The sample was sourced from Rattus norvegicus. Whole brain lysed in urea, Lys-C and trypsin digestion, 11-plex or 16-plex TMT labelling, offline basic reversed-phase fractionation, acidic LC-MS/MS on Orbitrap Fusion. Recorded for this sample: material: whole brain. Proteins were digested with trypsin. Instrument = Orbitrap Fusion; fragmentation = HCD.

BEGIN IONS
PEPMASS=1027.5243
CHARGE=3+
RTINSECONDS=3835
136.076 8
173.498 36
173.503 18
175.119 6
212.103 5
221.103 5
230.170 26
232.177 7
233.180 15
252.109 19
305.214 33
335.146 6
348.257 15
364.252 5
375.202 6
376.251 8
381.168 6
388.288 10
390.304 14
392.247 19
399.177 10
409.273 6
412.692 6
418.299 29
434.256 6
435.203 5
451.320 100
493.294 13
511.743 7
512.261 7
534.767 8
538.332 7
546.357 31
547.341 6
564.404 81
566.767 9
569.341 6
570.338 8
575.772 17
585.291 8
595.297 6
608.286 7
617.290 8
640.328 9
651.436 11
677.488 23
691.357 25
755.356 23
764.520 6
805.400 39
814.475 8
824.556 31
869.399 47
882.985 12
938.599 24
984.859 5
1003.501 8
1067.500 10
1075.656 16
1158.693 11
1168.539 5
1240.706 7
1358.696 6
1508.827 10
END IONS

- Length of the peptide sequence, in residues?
  21 residues long.

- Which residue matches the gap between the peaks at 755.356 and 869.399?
  The difference is 114.043, which corresponds to asparagine (N), residue mass 114.043.

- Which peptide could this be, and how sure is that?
  1) [TMTpro]-STM[Oxidation]DNPTTTQYANLM[Oxidation]HNFILK[TMTpro], probability 0.99

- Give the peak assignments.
  136.076: Imm-Y
212.103: NP internal
252.109: HN internal
305.214: tag ion
364.252: a(1)
375.202: NFI internal
392.247: b(1)
399.177: HNF internal
451.320: y(1)
493.294: b(2)
512.261: HNFI internal
538.332: y(6)^2+
564.404: y(2)
640.328: b(3)
677.488: y(3)
691.357: b(4)-CH4SO
755.356: b(4)
805.400: b(5)-CH4SO
824.556: y(4)
869.399: b(5)
938.599: y(5)
1003.501: b(7)-CH4SO
1067.500: b(7)
1075.656: y(6)
1158.693: y(7)-CH4SO
1168.539: b(8)

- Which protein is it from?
  Dynein light chain roadblock-type 1 (Dynlrb1, P62628), residues 32 to 52.